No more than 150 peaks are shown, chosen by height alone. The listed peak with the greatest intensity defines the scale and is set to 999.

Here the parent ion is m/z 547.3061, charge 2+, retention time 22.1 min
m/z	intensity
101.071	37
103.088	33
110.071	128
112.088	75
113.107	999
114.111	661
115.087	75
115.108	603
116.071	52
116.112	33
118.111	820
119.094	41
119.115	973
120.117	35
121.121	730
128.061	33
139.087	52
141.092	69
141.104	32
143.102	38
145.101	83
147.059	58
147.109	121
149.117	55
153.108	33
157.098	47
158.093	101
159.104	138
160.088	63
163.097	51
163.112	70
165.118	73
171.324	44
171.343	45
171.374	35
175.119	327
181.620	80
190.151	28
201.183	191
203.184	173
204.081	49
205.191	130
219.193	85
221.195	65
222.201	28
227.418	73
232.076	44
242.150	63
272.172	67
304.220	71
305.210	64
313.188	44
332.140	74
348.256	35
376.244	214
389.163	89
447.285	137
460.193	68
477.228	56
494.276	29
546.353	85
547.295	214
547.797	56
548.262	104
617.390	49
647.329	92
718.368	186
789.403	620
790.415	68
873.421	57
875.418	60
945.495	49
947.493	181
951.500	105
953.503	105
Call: (itraq8)-AAVAAGC(pam)R (confidence 0.50)
Observed mass: 1092.598 Da
Fragment annotation: reporter ion = 113.107, reporter ion = 119.115, reporter ion = 118.111, reporter ion = 121.121, reporter ion = 114.111, reporter ion = 115.108, y1 = 175.119, b1 = 376.244, y7 = 718.368, b2 = 447.285, y1-NH3 = 158.093, y6 = 647.329, y3-NH3 = 389.163, immonium R-NH3 = 112.088, y2-NH3 = 332.140, y4-NH3 = 460.193, tag ion = 305.210, internal-AVA = 242.150, y4 = 477.228, b4 = 617.390, internal-AVAA = 313.188, reporter ion = 120.117, a1 = 348.256, reporter ion = 116.112

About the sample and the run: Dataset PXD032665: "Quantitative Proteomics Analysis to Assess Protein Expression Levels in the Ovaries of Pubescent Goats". The sample analysed here came from Capra hircus. Conditions of this sample: strain: Anhui white goat; material: ovary; itraq mix: prepubertal and pubertal ovaries. Digest: trypsin. The spectra were recorded on Q Exactive HF.